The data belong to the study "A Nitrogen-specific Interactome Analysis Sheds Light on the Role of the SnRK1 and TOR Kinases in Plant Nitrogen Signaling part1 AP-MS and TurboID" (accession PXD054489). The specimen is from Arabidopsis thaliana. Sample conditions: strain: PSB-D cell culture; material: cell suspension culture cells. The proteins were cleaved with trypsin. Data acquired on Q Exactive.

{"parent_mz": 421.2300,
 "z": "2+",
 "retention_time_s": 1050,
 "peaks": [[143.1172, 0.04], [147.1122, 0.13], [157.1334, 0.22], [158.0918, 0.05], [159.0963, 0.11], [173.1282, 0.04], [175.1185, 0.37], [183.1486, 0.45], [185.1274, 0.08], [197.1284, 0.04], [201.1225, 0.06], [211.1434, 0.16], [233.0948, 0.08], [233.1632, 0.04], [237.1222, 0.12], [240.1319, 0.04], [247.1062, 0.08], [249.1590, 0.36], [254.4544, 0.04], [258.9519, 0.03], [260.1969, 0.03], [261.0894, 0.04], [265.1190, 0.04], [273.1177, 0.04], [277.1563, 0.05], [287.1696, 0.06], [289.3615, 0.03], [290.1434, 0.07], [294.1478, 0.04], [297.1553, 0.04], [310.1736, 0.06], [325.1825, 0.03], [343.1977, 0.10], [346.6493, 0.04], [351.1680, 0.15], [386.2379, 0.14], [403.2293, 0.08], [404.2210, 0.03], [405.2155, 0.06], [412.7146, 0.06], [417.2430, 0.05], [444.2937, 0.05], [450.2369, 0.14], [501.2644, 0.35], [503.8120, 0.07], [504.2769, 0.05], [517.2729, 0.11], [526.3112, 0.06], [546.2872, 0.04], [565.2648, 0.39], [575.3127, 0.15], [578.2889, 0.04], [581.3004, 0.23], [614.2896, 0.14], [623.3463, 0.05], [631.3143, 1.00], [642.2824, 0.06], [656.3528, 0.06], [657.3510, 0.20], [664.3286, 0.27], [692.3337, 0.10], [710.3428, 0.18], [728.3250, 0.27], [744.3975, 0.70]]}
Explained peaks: 175.1185 is y1 +R | 290.1434 is y2 +D | 403.2293 is y3 +L | 517.2729 is y4 +N | 631.3143 is y5 +N | 744.3975 is y6 +L | 211.1434 is b2 +PL | 325.1825 is b3 +N | 158.0918 is y1-NH3 | 273.1177 is y2-NH3 | 614.2896 is y5-NH3 | 183.1486 is a2 | 412.7146 is prec-NH3^2+
Assignment: PLNNLDR - 0.99
Monoisotopic mass: 840.4454 Da
Precursor mass error: +0.1 ppm
Matched intensity: 38%
Bonds covered: 6 of 6
Residues the ladder does not order: none